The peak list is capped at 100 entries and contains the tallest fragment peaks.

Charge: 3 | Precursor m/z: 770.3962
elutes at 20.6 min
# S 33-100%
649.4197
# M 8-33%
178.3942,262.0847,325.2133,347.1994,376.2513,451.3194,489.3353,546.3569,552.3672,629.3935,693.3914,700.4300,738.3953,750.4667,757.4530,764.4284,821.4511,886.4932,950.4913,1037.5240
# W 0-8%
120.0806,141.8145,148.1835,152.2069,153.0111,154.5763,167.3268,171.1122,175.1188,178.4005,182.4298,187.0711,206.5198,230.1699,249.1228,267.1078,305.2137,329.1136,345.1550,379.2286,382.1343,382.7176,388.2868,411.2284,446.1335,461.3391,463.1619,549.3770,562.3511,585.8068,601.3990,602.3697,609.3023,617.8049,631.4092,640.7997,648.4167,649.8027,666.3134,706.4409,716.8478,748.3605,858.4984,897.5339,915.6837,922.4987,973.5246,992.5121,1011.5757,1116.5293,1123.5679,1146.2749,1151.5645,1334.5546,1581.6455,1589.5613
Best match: [+304.2071]-ALGM[+15.9949]AGESNM[+15.9949]NFTPTK[+304.2071]
Chance of being right: 99%
Mods: a TMTpro tag on the N-terminus, oxidation on M4, oxidation on M10 and a TMTpro tag on K16
Explained intensity: 69%
Bond coverage: 15 of 15
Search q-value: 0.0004
Protein: Nuclear polyadenylated RNA-binding protein NAB2 (NAB2, P32505)
Protein positions: 242-257
Stretches of unproven order: none
Annotation: y1+ 451.3194, y2+ 552.3672, y3+ 649.4197, y3++ 325.2133, y4+ 750.4667, y5+ 897.5339, y6+ 1011.5757, b1+ 376.2513, b2+ 489.3353, b3+ 546.3569, b4+ 693.3914, b5+ 764.4284, b6+ 821.4511, b7+ 950.4913, b8+ 1037.5240, b9+ 1151.5645, y3-H2O+ 631.4092, b4-CH4SO+ 629.3935, b5-CH4SO+ 700.4300, b6-CH4SO+ 757.4530, b7-CH4SO+ 886.4932, b8-CH4SO+ 973.5246, a2+ 461.3391, a7+ 922.4987, a9+ 1123.5679, internal LG 171.1122, internal GE 187.0711, internal FT 249.1228, internal NM[+15.9949] 262.0847, internal SNM[+15.9949]N 463.1619, Imm-F 120.0806, whole tag 305.2137

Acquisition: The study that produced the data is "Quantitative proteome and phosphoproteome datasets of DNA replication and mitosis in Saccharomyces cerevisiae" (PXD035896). The analysed material came from Saccharomyces cerevisiae. Sample details: strain: W303; material: cells; genotype: wild type; medium: YEPD (yeast extract, peptone, glucose); method: TMT isobaric labelling. The proteins underwent trypsin digestion. The technique used to fragment the peptides was HCD.